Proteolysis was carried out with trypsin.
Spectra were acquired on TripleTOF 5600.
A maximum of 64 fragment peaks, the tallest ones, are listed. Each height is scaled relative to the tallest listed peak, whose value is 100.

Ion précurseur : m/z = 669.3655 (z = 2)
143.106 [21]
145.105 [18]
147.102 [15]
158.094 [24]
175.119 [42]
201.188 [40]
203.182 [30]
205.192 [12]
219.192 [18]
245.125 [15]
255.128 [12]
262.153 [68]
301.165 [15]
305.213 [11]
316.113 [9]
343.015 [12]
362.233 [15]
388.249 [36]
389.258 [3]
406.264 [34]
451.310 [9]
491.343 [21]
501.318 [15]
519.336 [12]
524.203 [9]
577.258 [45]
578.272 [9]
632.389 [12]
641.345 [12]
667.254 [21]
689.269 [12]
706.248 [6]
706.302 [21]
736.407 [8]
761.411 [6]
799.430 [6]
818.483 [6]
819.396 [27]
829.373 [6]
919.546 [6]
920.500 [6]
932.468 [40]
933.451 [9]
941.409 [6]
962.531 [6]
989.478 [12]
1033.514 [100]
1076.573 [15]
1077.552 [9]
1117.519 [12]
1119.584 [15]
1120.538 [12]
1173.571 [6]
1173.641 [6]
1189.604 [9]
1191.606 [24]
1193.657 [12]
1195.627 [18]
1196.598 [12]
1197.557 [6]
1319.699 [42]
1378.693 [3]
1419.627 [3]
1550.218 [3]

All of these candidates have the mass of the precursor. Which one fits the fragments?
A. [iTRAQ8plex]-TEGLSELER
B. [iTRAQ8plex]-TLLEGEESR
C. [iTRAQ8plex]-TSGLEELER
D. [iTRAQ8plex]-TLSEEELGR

Best fit: B
Totals of matched b and y ions: 3 for A, 10 for B, 3 for C and 5 for D.

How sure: 0.99
Fragment annotation: 262.15: y2; 577.26: y5; 175.12: y1; 932.47: y8; 406.26: b1; 819.40: y7; 158.09: y1-NH3; 706.30: y6; 491.34: a2; 1076.57: b7; 245.13: y2-NH3; 519.34: b2; 689.27: y6-NH3; 305.21: cleaved tag; 316.11: EGE internal; 818.48: b5